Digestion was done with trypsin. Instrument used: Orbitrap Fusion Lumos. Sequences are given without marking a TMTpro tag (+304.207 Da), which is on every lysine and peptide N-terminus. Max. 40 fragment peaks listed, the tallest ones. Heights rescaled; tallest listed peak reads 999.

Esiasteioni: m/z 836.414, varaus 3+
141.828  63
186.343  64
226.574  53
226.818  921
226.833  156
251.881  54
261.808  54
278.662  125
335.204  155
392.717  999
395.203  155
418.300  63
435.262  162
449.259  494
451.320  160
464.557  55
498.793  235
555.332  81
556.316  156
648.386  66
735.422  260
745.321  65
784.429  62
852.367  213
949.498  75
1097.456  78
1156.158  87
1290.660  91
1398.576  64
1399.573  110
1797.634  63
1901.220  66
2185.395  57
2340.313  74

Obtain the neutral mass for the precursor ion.
Applying (m/z − 1.00728) × 3 yields 2506.220 Da.

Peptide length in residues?
Length: 19 residues.

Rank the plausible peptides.
NHIDIVLSDVNMPNMDGYR (99%)

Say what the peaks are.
[(278.662, "b2++"), (335.204, "b3++"), (392.717, "b4++"), (395.203, "y3"), (449.259, "b5++"), (498.793, "b6++"), (555.332, "b7++"), (556.316, "b2"), (784.429, "b4"), (852.367, "y7"), (1097.456, "y9"), (1398.576, "y12")]

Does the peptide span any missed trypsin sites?
Zero missed sites.

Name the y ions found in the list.
y3, y7, y9 and y12.

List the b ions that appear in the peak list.
b2, b3, b4, b5, b6 and b7.

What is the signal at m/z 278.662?
The peak at m/z 278.662 is the ion b2++, which here means the first 2 residues (NH), charge 2+.